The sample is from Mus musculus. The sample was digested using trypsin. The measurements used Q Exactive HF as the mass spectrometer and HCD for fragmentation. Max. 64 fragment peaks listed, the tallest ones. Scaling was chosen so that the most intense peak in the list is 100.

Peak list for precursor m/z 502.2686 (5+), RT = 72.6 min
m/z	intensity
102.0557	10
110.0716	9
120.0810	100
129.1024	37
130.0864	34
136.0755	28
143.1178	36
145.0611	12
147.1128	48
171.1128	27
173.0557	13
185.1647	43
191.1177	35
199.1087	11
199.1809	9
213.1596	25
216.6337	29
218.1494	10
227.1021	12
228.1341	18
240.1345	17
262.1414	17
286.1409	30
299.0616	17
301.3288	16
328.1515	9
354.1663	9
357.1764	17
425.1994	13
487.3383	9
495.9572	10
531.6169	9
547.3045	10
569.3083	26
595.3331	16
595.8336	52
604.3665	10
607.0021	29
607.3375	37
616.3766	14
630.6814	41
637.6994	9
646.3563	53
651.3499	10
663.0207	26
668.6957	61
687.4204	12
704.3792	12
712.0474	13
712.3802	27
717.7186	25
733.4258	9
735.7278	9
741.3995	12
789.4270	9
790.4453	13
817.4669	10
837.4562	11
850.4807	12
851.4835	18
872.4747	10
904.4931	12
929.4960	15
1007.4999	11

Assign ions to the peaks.
- E immonium, 102.0557
- H immonium, 110.0716
- F immonium, 120.0810
- y1-H2O, 129.1024
- y1-NH3, 130.0864
- Y immonium, 136.0755
- int. GL-CO, 143.1178
- a2, 145.0611
- y1, 147.1128
- int. GL, 171.1128
- b2, 173.0557
- int. PE-CO, 199.1087
- int. PE, 227.1021
- y2, 262.1414
- b3, 286.1409
- b4, 357.1764
- y3, 425.1994
- y12^3, 531.6169
- y13^3, 569.3083
- y14^3, 607.0021
- y14^3 iso1, 607.3375
- y15^3, 630.6814
- y16^3, 668.6957
- y17^3, 717.7186
- y18^3, 741.3995

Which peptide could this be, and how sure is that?
DGLAFNALIHRHRPELIEYDK
ID confidence: 0.99